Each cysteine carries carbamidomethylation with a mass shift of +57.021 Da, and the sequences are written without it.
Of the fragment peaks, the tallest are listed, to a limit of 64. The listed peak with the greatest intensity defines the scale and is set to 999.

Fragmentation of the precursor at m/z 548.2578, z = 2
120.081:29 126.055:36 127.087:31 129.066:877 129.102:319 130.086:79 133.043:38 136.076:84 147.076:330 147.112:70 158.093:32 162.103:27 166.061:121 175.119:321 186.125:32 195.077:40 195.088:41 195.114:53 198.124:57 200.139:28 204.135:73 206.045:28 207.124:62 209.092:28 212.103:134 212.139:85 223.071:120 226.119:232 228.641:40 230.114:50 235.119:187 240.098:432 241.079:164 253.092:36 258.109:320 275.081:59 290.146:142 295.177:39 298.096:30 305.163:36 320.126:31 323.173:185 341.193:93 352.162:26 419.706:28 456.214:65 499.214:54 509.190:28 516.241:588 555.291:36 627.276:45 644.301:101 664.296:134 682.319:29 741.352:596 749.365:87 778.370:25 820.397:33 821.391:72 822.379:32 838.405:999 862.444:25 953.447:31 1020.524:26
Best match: EQPPQPEDR
Reliability: firm, 99%
Also possible: nothing close
Modifications: none; Chemical formula: C45H70N14O18; Theoretical neutral mass: 1094.4993 Da; Error: +1.6 ppm; Intensity explained: 55%; Bond coverage: 6 of 8; Residues the ladder does not order: E1-Q2, P6-E7
Peaks accounted for: 175.12 (y1), 290.15 (y2), 516.24 (y4), 644.30 (y5), 741.35 (y6), 838.41 (y7), 419.71 (y7 2+), 258.11 (b2), 158.09 (y1-NH3), 499.21 (y4-NH3), 627.28 (y5-NH3), 820.40 (y7-H2O), 240.10 (b2-H2O), 241.08 (b2-NH3), 230.11 (a2), 195.11 (int. PP), 198.12 (int. QP-CO), 226.12 (int. QP), 323.17 (int. QPP), 664.30 (int. PPQPED)

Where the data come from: Protease for the digest: trypsin. MS instrument: Q Exactive HF | fragmentation: HCD.